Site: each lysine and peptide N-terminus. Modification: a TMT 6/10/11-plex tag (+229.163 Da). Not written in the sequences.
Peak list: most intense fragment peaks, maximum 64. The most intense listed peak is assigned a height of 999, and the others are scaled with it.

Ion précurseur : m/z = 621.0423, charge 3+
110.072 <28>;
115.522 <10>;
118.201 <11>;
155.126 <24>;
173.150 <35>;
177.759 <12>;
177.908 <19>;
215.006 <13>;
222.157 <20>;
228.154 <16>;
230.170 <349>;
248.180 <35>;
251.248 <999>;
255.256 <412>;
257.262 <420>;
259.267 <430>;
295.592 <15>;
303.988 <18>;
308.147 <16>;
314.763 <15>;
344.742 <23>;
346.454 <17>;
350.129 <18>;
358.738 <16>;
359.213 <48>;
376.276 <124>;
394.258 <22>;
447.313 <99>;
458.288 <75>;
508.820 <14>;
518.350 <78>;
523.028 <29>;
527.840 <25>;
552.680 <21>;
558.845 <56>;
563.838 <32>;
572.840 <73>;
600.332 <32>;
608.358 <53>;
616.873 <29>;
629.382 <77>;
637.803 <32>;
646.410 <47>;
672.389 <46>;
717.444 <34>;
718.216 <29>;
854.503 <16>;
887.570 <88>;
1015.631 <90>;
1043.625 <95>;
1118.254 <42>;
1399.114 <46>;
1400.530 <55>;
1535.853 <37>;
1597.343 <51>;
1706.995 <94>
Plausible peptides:
- EKAQQTAQAAK, 99%
Chemical formula: C72[13C]12H144N19[15N]3O24
Mass error: +0.7 ppm
Intensity explained: 29%
Backbone bonds with an ion: 10 of 10
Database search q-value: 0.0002
Neutral mass: 1860.105 Da
Fragment assignments:
110.072 <28> "none";
115.522 <10> "none";
118.201 <11> "none";
155.126 <24> "none";
173.150 <35> "none";
177.759 <12> "none";
177.908 <19> "none";
215.006 <13> "none";
222.157 <20> "none";
228.154 <16> "none";
230.170 <349> "whole tag";
248.180 <35> "none";
251.248 <999> "none";
255.256 <412> "none";
257.262 <420> "none";
259.267 <430> "none";
295.592 <15> "none";
303.988 <18> "none";
308.147 <16> "none";
314.763 <15> "none";
344.742 <23> "none";
346.454 <17> "none";
350.129 <18> "none";
358.738 <16> "b2++";
359.213 <48> "b1+";
376.276 <124> "y1+";
394.258 <22> "b3++";
447.313 <99> "y2+";
458.288 <75> "b4++";
508.820 <14> "none";
518.350 <78> "y3+";
523.028 <29> "none";
527.840 <25> "none";
552.680 <21> "none";
558.845 <56> "none";
563.838 <32> "b6-H2O++";
572.840 <73> "b6++";
600.332 <32> "none";
608.358 <53> "b7++";
616.873 <29> "none";
629.382 <77> "y4-NH3+";
637.803 <32> "none";
646.410 <47> "y4+";
672.389 <46> "b8++";
717.444 <34> "y5+";
718.216 <29> "none";
854.503 <16> "none";
887.570 <88> "none";
1015.631 <90> "a5+";
1043.625 <95> "b5+";
1118.254 <42> "none";
1399.114 <46> "none";
1400.530 <55> "none";
1535.853 <37> "none";
1597.343 <51> "none";
1706.995 <94> "none"

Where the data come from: The sample is from Lathyrus oleraceus subsp. oleraceus. Experimental condition: material: seed protein isolate. Proteins were proteolysed with trypsin. Mass spectrometer: Q Exactive.